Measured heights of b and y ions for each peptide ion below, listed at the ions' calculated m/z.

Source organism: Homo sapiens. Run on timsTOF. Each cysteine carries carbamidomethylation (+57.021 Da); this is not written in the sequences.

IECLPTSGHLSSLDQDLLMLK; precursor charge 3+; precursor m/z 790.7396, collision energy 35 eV
243.134	100	b2
403.165	59	b3
516.249	96	b4
732.432	28	y6
755.864	19	b14^2
828.935	56	y15^2
860.491	31	y7
927.985	53	y17^2
933.949	55	b17^2
1064.542	81	y19^2
1129.064	68	y20^2

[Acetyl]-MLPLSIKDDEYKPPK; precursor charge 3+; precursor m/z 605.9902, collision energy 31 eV
244.166	44	y2
287.142	42	b2
341.218	47	y3
560.288	24	y9^2
632.377	14	y5
660.346	71	y11^2
716.888	27	y12^2
765.414	100	y13^2
821.956	27	y14^2
876.446	16	y7
991.473	29	y8

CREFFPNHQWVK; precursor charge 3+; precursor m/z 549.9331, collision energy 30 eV
432.261	14	y3
446.182	26	b3
544.740	57	b8^2
593.250	29	b4
608.769	32	b9^2
697.378	27	y5
701.809	100	b10^2
740.318	20	b5
811.421	12	y6

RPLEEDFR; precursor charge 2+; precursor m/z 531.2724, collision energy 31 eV
322.187	65	y2
496.288	17	b4
566.257	38	y4
625.330	56	b5
695.299	21	y5
740.357	100	b6
808.384	19	y6
887.426	17	b7
905.436	30	y7

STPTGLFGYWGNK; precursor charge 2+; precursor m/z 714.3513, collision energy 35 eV
318.177	13	y3
444.209	74	b5
504.257	91	y4
667.320	48	y5
704.361	70	b7
724.341	88	y6
871.410	83	y7
984.494	56	y8
1041.515	100	y9
1142.563	32	y10
1239.616	49	y11

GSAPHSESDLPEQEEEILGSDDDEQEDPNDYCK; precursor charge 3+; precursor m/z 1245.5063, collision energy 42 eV
470.207	43	y3
796.329	28	y6
797.337	28	b15^2
868.343	39	b9
911.356	33	y7
918.400	100	b17^2
974.942	49	b18^2
981.427	34	b10
1003.453	41	b19^2
1006.905	36	y17^2
1040.399	22	y8
1161.996	33	b22^2
1168.458	14	y9
1264.498	41	y21^2
1434.088	12	y24^2
1470.095	30	b27^2

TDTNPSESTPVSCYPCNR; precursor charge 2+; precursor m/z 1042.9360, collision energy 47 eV
449.193	74	y3
546.245	70	y4
869.339	57	y6
933.380	42	b9
1253.540	100	y10

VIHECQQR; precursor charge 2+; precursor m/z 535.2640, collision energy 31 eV
303.178	23	y2
350.219	18	b3
479.261	9	b4
591.267	62	y4
639.292	16	b5
720.309	100	y5
857.368	39	y6
970.452	18	y7

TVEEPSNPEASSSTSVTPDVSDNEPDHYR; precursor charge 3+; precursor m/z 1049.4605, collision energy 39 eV
459.209	85	b4
465.707	100	y7^2
687.321	45	y5
722.310	78	y12^2
757.336	38	b7
816.363	59	y6
1195.523	35	y22^2

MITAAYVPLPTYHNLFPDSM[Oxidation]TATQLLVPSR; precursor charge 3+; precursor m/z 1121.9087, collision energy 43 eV
359.204	65	y3
417.217	30	b4
488.254	79	b5
571.356	44	y5
651.317	17	b6
750.385	80	b7
766.393	30	y14^2
913.547	100	y8
916.974	65	b16^2
1307.670	68	y23^2

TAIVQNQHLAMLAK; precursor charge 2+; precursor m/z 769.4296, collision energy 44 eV
462.274	100	y4
533.312	94	y5
646.396	86	y6
892.464	16	b8
1005.548	34	b9
1025.556	31	y9
1153.615	13	y10
1252.683	50	y11
1365.767	74	y12

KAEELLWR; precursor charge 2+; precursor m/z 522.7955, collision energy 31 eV
361.198	30	y2
458.225	66	b4
474.282	88	y3
587.366	93	y4
716.409	100	y5
845.452	39	y6
916.489	93	y7

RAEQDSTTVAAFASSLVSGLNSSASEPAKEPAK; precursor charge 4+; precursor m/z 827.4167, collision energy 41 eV
357.188	29	b3
445.204	19	b8^2
485.247	3	b4
494.738	35	b9^2
530.257	32	b10^2
565.775	100	b11^2
600.274	10	b5
658.328	13	y13^2
674.828	13	b13^2
687.306	33	b6
714.870	58	y14^2
718.344	24	b14^2
740.430	17	y7
743.381	30	y15^2
786.897	47	y16^2
788.353	21	b7
836.431	36	y17^2
869.473	12	y8
889.401	11	b8
892.973	9	y18^2
936.489	19	y19^2
956.505	20	y9
980.005	23	y20^2
988.469	20	b9
1015.524	33	y21^2
1027.542	14	y10
1059.506	19	b10
1089.058	23	y22^2
1114.574	23	y11
1130.544	7	b11

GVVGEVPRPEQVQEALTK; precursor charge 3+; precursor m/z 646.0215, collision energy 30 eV
361.245	78	y3
442.230	41	b5
541.298	42	b6
561.324	53	y5
571.806	59	y10^2
688.370	16	b13^2
698.383	92	y12^2
747.917	100	y13^2
788.451	47	y7
812.439	52	y14^2
840.949	74	y15^2
890.484	51	y16^2
891.505	68	b9
1045.552	20	y9